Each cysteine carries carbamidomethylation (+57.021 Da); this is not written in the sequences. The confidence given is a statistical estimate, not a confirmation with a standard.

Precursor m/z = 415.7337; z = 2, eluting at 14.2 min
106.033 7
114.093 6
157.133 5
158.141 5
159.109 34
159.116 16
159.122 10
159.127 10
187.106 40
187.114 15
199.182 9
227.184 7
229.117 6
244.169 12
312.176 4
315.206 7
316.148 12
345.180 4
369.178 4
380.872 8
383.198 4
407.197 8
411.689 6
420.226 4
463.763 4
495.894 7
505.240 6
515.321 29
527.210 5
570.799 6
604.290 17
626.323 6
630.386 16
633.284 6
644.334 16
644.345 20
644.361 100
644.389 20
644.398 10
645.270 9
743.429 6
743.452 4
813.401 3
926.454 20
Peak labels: 187.11 b2, 244.17 y2, 315.21 y3, 316.15 b3, 515.32 y5, 644.36 y6, 743.43 y7
Proposed peptide: SVEVTAPK
Confidence in the match: 95%
Explained intensity: 37%
Precursor neutral mass: 829.453 Da
Residues the ladder does not order: V4-T5, P7-K8

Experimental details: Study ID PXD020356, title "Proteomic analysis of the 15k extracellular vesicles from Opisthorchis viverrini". Sampled organism(s): Opisthorchis viverrini. Recorded for this sample: material: extracellular vesicles pelleting at 15,000 g (microvesicles); extract: EV cargo (luminal) proteins. The peptides come from proteins digested with trypsin. The data come from TripleTOF 6600.